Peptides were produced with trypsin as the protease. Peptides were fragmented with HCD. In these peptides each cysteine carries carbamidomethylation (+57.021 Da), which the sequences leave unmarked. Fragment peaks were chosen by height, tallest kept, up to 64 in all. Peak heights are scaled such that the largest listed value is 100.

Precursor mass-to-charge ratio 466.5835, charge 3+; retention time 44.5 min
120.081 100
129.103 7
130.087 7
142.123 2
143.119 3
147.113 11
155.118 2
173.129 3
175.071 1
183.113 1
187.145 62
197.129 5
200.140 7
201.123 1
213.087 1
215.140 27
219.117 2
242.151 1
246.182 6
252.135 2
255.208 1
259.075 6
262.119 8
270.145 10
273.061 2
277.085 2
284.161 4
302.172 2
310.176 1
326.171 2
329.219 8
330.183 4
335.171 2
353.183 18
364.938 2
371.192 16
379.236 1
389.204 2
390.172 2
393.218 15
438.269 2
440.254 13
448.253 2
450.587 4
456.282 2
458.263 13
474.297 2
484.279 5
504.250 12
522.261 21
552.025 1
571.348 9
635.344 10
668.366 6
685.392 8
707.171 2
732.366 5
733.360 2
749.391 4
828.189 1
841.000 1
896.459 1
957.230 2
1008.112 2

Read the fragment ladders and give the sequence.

Precursor at m/z 466.5835 and 3+, hence neutral mass 1396.729 Da.

y-ion series, C-terminus onward, starting at 19.018 (water plus a proton):
y1 147.113: +128.095 = K
y2 246.182: +99.069 = V
y3 393.218: +147.036 = M(+15.99)
y4 522.261: +129.043 = E
y5 635.344: +113.083 = L/I
y6 749.391: +114.047 = N
y7 896.459: +147.068 = F
Delta (MH+ - last y): 501.28 = an open gap

b ladder, read from the N-terminal end, beginning with a proton (1.007):
b2 215.140: +214.133 = tentatively L/I + T, order unknown
b3 302.172: +87.032 = S
b4 389.204: +87.032 = S

Given the precursor mass, the b ion at 389.204 and the y ion at 896.459 break bonds that are 113.08 apart: L/I

Together the steps give [214.133]SSLFNLEM[+15.9949]VK, with each open stretch written as its mass. Each L may be isoleucine.

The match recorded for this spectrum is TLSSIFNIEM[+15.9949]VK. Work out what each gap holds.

TL accounts for the 214.133 gap (calc. 214.132).
Whole peptide: calculated 1396.727 Da, measured 1396.729.

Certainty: almost certain
Peak identities: 120.081 [immonium F], 187.145 [a2], 215.140 [b2], 522.261 [y4], 371.192 [b4-H2O], 393.218 [y3], 458.263 [y4-CH4SO], 504.250 [y4-H2O], 147.113 [y1], 635.344 [y5], 571.348 [y5-CH4SO], 685.392 [y6-CH4SO], 329.219 [y3-CH4SO], 262.119 [FN internal], 129.103 [y1-H2O], 130.087 [y1-NH3], 246.182 [y2], 259.075 [EM[+15.9949]-H2O internal], 732.366 [y6-NH3], 484.279 [b5-H2O], 197.129 [b2-H2O], 284.161 [b3-H2O], 749.391 [y6], 173.129 [LS-CO internal], 302.172 [b3], 277.085 [EM[+15.9949] internal], 389.204 [b4], 390.172 [IEM[+15.9949] internal], 896.459 [y7], 175.071 [SS internal], 201.123 [LS internal], 183.113 [LS-H2O internal]